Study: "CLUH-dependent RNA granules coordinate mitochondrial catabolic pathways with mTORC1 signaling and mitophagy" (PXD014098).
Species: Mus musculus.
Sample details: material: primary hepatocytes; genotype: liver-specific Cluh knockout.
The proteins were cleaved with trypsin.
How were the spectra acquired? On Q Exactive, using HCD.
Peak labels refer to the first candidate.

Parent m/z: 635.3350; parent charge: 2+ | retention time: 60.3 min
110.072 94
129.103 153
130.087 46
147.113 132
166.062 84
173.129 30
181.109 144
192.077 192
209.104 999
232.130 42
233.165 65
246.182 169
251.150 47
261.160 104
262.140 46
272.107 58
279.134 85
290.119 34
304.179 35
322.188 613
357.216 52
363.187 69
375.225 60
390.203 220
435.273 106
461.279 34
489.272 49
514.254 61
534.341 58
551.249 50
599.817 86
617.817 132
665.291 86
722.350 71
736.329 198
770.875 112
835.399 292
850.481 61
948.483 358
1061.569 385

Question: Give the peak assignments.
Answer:
  110.072 imm. H
  129.103 y1-H2O
  130.087 y1-NH3
  147.113 y1
  181.109 a2
  209.104 b2
  251.150 int(HL)
  262.140 y2
  272.107 int(GMT-H2O)
  290.119 int(GMT)
  304.179 b3-H2O
  322.188 b3
  363.187 y3
  435.273 b4
  534.341 b5
  551.249 y5
  599.817 y11++
  665.291 y6
  736.329 y7
  835.399 y8
  948.483 y9
  1061.569 y10

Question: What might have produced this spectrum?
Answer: AHLIVANGMTDK
Chance of being right: 99%
Other contenders: none close

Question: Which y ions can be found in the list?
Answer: y1, y2, y3, y5, y6, y7, y8, y9, y10 and y11.

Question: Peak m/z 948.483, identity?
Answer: The ion observed at m/z 948.483 is y9. It represents the last 9 residues (IVANGMTDK), charge 1+.